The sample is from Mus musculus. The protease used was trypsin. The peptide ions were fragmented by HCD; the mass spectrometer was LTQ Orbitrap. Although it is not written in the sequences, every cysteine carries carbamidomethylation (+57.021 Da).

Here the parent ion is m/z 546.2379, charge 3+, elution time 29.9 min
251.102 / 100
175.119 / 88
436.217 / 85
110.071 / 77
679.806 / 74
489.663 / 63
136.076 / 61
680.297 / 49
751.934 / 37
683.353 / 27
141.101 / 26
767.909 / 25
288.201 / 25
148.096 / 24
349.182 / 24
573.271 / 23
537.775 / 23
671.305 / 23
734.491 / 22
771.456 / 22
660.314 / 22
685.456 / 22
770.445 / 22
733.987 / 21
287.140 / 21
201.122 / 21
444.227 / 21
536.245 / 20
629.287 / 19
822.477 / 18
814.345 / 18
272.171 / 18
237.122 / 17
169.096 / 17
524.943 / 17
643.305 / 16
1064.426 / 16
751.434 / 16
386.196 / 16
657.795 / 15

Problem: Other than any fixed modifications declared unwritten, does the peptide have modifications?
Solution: No, none to report.

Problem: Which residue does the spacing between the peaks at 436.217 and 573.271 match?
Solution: A residue mass of 137.059, that of histidine (H), matches the observed gap of 137.054.

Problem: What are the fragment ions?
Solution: 175.119 y1, 349.182 y3, 436.217 y4, 573.271 y5, 287.140 y5^2+, 660.314 y6, 629.287 y10^2+, 679.806 y11^2+, 814.345 b6, 1064.426 b8, 671.305 y11-NH3^2+, 251.102 a2, 536.245 internal-TYRD, 110.071 imm. H, 136.076 imm. Y

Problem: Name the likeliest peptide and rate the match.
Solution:
#1 DYTYRDYSHSSSR (confident, 99%)

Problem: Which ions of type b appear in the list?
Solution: b6 and b8.

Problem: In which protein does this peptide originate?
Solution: RNA binding motif protein, X-linked-like-1 (Rbmxl1, Q91VM5), residues 237 to 249 (shared; other genes: 1).

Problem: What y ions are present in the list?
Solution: y1, y3, y4, y5, y6, y10 and y11.